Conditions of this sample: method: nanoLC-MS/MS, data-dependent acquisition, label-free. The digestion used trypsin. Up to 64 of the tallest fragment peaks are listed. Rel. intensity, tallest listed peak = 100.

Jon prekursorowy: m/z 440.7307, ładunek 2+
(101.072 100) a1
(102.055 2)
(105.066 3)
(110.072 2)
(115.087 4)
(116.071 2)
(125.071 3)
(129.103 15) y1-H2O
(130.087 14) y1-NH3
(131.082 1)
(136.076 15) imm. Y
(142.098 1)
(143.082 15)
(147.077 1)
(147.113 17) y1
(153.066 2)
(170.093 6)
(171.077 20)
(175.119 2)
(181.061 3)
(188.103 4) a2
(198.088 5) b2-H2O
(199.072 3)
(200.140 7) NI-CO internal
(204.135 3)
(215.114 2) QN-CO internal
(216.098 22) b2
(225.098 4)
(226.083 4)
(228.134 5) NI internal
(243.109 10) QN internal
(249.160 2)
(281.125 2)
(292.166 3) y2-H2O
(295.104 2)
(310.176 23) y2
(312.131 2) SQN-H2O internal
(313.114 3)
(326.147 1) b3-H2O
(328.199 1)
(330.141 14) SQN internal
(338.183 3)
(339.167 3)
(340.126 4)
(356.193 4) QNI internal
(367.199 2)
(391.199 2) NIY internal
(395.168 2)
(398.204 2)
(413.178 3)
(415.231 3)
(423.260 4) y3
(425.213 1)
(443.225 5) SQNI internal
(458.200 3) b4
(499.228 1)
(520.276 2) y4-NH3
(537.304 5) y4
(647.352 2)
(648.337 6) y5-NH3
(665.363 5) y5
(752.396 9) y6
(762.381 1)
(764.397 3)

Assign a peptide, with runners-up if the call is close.
[+57.0215]-ASQNIYK (confidence 0.85); else anything else (confidence 0.15)

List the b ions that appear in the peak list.
b2 and b4.

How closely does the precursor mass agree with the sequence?
Referenced to the computed m/z of 440.7298, the error is +2.1 ppm.